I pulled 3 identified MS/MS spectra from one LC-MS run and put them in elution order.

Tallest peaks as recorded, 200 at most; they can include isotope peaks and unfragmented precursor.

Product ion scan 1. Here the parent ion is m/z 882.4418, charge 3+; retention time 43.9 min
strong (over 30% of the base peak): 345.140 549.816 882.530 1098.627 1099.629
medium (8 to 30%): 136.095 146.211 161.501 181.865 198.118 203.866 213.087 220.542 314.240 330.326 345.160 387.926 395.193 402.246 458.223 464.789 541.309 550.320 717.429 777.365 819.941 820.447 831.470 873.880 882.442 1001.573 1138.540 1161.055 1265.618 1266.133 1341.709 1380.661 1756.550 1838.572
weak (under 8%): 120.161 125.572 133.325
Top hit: TNEIEYQEPTVNEPGLNTTLQVR (90%)
Modified residues: none; Theoretical neutral mass: 2644.2980 Da; Intensity explained: 51%; Protein: Calcium uptake protein 2, mitochondrial (Micu2, F1LMJ8)
Fragment annotation:
| m/z | ion |
|---|---|
| 345.140 | b3 |
| 402.246 | y3 |
| 458.223 | b4 |
| 549.816 | y10++ |
| 550.320 | y10++ isotope |
| 717.429 | y6 |
| 819.941 | y15++ |
| 820.447 | y15++ isotope |
| 831.470 | y7 |
| 882.442 | p+++ |
| 1001.573 | y9 |
| 1098.627 | y10 |
| 1099.629 | y10 isotope |
| 1341.709 | y12 |

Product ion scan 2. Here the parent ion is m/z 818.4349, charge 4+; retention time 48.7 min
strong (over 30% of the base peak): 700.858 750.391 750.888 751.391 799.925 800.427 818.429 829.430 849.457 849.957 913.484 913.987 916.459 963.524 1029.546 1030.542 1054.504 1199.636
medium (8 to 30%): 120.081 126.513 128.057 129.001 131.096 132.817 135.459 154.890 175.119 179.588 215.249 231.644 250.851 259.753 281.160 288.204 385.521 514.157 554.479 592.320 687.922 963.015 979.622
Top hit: IRHVDAHATLNDGVVVQVM[Oxidation]GLLSNNNQALR (90%)
Modified residues: oxidation on M19; Theoretical neutral mass: 3269.7051 Da; Intensity explained: 69%
Fragment annotation:
| m/z | ion |
|---|---|
| 175.119 | y1 |
| 288.204 | y2 |
| 700.858 | b13++ |
| 750.391 | b14++ |
| 750.888 | b14++ isotope |
| 751.391 | b14++ 2nd isotope |
| 799.925 | b15++ |
| 800.427 | b15++ isotope |
| 818.429 | p++++ |
| 849.457 | b16++ |
| 849.957 | b16++ isotope |
| 913.484 | b17++ |
| 913.987 | b17++ isotope |
| 916.459 | y8 |
| 963.015 | b18++ |
| 963.524 | b18++ isotope |
| 1029.546 | y9 |
| 1030.542 | y9 isotope |
| 1199.636 | y11 |

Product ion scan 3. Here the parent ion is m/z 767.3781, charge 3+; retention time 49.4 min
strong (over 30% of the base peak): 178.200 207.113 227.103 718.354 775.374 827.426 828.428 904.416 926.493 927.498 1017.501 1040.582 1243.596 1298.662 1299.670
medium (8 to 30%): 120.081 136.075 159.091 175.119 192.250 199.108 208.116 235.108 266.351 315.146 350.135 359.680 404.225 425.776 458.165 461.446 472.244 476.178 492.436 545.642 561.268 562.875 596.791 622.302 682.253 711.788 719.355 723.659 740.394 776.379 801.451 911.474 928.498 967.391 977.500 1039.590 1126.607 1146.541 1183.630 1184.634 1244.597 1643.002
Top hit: WQLTVATEQPELEGPPEGYR (90%)
Modified residues: none; Theoretical neutral mass: 2299.1121 Da; Intensity explained: 34%
Fragment annotation:
| m/z | ion |
|---|---|
| 136.075 | imm(Y) |
| 159.091 | imm(W) |
| 175.119 | y1 |
| 315.146 | b2 |
| 350.135 | int(EGY) |
| 359.680 | y6++ |
| 622.302 | y11++ |
| 718.354 | y6 |
| 719.355 | y6 isotope |
| 775.374 | y7 |
| 776.379 | y7 isotope |
| 904.416 | y8 |
| 1017.501 | y9 |
| 1146.541 | y10 |
| 1243.596 | y11 |
| 1244.597 | y11 isotope |

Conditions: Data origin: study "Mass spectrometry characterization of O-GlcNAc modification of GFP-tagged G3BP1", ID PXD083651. Organisms in this study: Homo sapiens and Rattus norvegicus. Experimental condition: strain: H9c2; material: cardiomyoblast cells, GFP-Trap eluate gel band; genotype: overexpression of human EGFP-G3BP1 (adenovirus); dose: MOI 50; time: 24 h after transduction; medium: DMEM with 10% fetal bovine serum; extract: GFP-Trap pull-down, in-gel trypsin digest; fraction: gel bands a-b (~79 kDa doublet). The sample was digested using trypsin. These are HCD spectra acquired on Orbitrap Fusion Lumos.